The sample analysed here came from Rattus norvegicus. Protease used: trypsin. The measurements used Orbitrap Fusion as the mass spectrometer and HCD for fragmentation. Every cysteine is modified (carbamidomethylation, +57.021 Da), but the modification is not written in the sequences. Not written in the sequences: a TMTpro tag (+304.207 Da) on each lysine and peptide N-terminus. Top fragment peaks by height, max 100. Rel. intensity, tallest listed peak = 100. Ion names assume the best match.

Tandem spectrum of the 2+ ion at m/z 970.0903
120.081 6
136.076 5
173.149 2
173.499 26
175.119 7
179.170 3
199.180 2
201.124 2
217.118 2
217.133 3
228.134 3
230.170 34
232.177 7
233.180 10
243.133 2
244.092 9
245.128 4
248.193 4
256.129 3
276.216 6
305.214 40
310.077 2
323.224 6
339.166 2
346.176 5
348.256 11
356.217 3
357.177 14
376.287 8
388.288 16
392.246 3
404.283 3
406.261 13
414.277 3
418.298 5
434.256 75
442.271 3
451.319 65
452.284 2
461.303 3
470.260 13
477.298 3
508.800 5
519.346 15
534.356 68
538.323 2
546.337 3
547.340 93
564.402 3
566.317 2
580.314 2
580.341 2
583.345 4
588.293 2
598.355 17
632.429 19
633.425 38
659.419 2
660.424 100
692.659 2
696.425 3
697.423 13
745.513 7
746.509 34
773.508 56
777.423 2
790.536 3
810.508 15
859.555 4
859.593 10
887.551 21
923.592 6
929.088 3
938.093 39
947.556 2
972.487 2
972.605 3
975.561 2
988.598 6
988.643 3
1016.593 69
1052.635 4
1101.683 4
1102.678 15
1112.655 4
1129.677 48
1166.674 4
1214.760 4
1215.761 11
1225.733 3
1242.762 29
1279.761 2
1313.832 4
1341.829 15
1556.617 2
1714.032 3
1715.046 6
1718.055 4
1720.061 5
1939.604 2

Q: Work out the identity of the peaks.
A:
ion	m/z
y1	451.319
y2	598.355
y3	697.423
y4	810.508
y5	923.592
y6	1052.635
y7	1166.674
y8	1279.761
b1	434.256
b2	547.340
b3	660.424
b4	773.508
b5	887.551
b6	1016.593
b7	1129.677
b8	1242.762
b9	1341.829
y2-CH4SO	534.356
y2-H2O	580.341
y3-CH4SO	633.425
y4-CH4SO	746.509
y5-CH4SO	859.593
y7-CH4SO	1102.678
y8-CH4SO	1215.761
b7-NH3	1112.655
b8-NH3	1225.733
a1	406.261
a2	519.346
a3	632.429
a4	745.513
a5	859.555
a6	988.598
a7	1101.683
a8	1214.760
a9	1313.832
precursor-CH4SO²⁺	938.093
int(IN)	228.134
int(EI)	243.133
int(NE)	244.092
int(INE-H2O)	339.166
int(EIL)	356.217
int(INE)	357.177
int(IINE)	470.260
whole tag	305.214

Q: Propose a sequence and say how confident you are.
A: ELIINEILVM[Oxidation]K (very strong)

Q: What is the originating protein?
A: Serine/threonine-protein kinase PAK 2 (Pak2, Q64303), residues 289 to 299.